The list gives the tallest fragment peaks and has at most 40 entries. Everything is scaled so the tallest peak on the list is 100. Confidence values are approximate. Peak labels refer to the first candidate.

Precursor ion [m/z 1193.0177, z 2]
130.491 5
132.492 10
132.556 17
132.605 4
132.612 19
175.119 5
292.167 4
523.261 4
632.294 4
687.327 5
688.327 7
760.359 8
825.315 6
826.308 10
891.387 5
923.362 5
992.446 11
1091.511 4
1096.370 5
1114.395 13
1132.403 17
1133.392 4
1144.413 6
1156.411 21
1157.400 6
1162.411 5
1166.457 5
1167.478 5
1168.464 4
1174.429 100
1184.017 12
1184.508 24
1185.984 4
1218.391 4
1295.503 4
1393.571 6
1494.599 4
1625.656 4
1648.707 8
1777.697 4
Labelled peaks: 175.119: y1 +R; 632.294: y5; 760.359: y7 +GA; 891.387: y8 +M; 992.446: y9 +T; 1091.511: y10 +V; 1648.707: y15; 292.167: b2 +YK; 923.362: b8; 1393.571: b12; 1494.599: b13 +T; 1625.656: b14 +M; 1184.017: precursor-H2O^2+; 1184.508: precursor-NH3^2+
Likeliest peptide: YKDSNEGEQNEVTMGAAEQQ(+0.98)R 45% or YKDSNEGEQNEVTMGAAEQ(+0.98)QR 40%
These differ only in where the modification sits.
Source protein: Pre-mRNA-splicing factor ATP-dependent RNA helicase-like protein cdc28 (cdc28, Q10752); Position in protein: 328-348; Species: Schizosaccharomyces pombe; Precursor neutral mass: 2384.021 Da

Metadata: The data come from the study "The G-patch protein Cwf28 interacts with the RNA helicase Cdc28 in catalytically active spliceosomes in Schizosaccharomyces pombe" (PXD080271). The sample was prepared from Schizosaccharomyces pombe. Conditions of this sample: strain: h- cwf28-TAP::KanMX4; genotype: Cwf28 C-terminally TAP-tagged; material: tandem affinity purification eluate from cells; treatment: bait: Cwf28-TAP; medium: YE + 5S, 32 °C; extract: tandem affinity purification, tryptic digest. Peptides were produced with trypsin as the protease. Setup: LTQ Orbitrap Elite, HCD.